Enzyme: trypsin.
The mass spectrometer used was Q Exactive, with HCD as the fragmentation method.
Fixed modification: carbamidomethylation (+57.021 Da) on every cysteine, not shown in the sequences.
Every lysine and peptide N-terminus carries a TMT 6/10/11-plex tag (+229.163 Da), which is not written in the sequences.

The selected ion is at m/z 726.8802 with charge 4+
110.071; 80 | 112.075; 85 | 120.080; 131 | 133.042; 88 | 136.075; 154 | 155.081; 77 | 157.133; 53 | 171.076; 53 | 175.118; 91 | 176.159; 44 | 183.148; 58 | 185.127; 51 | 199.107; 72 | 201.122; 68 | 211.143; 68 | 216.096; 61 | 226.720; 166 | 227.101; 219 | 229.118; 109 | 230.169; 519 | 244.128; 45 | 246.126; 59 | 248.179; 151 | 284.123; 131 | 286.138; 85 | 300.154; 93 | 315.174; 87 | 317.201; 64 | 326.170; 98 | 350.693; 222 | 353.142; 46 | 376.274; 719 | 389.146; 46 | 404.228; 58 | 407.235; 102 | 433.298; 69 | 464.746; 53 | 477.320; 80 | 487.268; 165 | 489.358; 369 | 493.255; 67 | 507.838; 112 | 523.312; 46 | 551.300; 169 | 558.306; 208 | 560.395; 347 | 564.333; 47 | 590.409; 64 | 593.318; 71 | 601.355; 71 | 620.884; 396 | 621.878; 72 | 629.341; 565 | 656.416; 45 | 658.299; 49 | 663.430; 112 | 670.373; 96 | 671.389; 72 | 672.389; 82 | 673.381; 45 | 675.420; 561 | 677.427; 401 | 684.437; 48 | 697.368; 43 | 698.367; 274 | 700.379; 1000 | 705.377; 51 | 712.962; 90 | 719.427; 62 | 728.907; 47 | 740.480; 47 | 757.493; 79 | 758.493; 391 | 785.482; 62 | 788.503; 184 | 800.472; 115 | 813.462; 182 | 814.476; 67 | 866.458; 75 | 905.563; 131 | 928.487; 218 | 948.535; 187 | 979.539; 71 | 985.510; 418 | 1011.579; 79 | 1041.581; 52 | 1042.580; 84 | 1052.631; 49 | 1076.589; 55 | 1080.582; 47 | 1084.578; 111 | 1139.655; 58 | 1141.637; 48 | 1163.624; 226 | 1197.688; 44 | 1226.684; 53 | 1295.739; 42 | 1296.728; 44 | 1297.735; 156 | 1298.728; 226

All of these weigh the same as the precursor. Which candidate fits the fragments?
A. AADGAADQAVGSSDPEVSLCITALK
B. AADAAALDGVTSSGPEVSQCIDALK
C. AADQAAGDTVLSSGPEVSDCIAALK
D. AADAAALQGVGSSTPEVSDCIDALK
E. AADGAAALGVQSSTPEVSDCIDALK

The answer is AADAAALDGVTSSGPEVSQCIDALK, option B. How many b and y ions does each candidate match? 4 for A, 16 for B, 4 for C, 11 for D and 7 for E.

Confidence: 99%
Peaks accounted for:
* 376.274 = y1
* 489.358 = y2
* 560.395 = y3
* 675.420 = y4
* 788.503 = y5
* 948.535 = y6
* 1076.589 = y7
* 1163.624 = y8
* 487.268 = b3
* 558.306 = b4
* 629.341 = b5
* 700.379 = b6
* 813.462 = b7
* 928.487 = b8
* 985.510 = b9
* 1084.578 = b10
* 601.355 = a5
* 672.389 = a6
* 284.123 = GPE internal
* 286.138 = LDG internal
* 300.154 = ALD internal
* 326.170 = PEV internal
* 389.146 = CID internal
* 133.042 = C(cam) immonium
* 230.169 = cleaved tag
* 673.381 = a6+i
* 814.476 = b7+i